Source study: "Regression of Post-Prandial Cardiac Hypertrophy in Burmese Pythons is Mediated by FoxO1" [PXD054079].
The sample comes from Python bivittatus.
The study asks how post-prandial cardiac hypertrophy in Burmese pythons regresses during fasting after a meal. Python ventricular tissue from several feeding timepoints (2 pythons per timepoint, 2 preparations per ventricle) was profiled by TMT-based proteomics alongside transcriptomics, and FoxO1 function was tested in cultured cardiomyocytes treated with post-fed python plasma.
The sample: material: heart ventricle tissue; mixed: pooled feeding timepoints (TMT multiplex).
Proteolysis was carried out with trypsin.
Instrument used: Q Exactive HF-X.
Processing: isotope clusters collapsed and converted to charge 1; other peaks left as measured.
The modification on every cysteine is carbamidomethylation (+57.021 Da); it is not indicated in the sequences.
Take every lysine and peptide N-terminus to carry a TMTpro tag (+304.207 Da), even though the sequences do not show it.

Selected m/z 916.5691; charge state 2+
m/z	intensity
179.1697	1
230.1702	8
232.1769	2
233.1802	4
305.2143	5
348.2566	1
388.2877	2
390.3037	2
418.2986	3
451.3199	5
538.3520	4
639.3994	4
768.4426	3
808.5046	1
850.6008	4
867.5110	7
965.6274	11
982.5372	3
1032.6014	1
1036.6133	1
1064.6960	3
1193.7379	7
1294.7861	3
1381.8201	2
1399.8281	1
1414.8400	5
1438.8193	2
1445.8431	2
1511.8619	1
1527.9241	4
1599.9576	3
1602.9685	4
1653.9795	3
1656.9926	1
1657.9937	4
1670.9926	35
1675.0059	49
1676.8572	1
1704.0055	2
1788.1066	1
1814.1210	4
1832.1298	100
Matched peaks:
| m/z | ion |
|---|---|
| 451.32 | y1 |
| 538.35 | y2 |
| 639.40 | y3 |
| 768.44 | y4 |
| 867.51 | y5 |
| 982.54 | y6 |
| 1414.84 | y7 |
| 418.30 | b1 |
| 850.60 | b2 |
| 965.63 | b3 |
| 1064.70 | b4 |
| 1193.74 | b5 |
| 1294.79 | b6 |
| 1381.82 | b7 |
| 390.30 | a1 |
| 1832.13 | precursor |
| 305.21 | whole tag |
Sequence: LKDVETSK
Conf.: 0.99
Competing matches: none in contention
Modified residues: only the fixed ones; Chemical formula: C63[13C]21H145N13[15N]6O24; Calculated monoisotopic mass: 1831.1236 Da; Error: -0.0 ppm; Intensity explained: 55%; Backbone bonds with an ion: 7 of 7; Taxon: Python bivittatus; Neutral mass: 1831.124 Da